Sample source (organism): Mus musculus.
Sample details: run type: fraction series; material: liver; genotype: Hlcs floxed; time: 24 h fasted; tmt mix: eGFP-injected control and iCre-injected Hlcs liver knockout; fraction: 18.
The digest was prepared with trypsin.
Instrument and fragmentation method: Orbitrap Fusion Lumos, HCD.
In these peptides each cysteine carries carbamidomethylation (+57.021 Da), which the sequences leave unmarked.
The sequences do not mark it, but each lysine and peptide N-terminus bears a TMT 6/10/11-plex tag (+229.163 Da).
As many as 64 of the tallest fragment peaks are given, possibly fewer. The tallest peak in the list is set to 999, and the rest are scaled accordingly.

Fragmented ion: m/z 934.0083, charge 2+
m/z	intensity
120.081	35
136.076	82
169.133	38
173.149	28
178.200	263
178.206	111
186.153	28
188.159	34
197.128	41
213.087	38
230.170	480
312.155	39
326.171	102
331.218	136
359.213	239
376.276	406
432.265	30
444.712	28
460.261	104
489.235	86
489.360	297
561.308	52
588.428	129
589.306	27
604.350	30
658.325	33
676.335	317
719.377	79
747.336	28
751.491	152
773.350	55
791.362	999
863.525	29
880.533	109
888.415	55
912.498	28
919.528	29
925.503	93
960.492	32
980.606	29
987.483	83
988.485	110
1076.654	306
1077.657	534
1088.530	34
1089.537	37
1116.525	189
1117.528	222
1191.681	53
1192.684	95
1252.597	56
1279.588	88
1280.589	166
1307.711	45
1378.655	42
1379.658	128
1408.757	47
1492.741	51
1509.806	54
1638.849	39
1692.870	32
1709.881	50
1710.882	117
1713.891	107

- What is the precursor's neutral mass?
  It comes to 1866.002 Da, via (m/z − 1.00728) × 2.

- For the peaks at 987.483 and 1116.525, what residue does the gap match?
  gap=129.042; residue=glutamate (E); residue mass=129.043

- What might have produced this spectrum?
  {"ETTDDPVEYVLK": "99%"}

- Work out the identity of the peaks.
  - y1, 376.276
- y2, 489.360
- y3, 588.428
- y4, 751.491
- y5, 880.533
- y7, 1076.654
- y8, 1191.681
- b1, 359.213
- b2, 460.261
- b3, 561.308
- b4, 676.335
- b5, 791.362
- b6, 888.415
- b7, 987.483
- b8, 1116.525
- b9, 1279.588
- b10, 1378.655
- b4-H2O, 658.325
- b5-H2O, 773.350
- a1, 331.218
- a2, 432.265
- a8, 1088.530
- prec-NH3^2+, 925.503
- internal-PV-CO, 169.133
- internal-PV, 197.128
- internal-DP, 213.087
- internal-DPV, 312.155
- internal-PVE, 326.171
- internal-PVEY, 489.235
- Imm-Y, 136.076
- intact tag, 230.170
- a8 iso1, 1089.537
- b8 iso1, 1117.528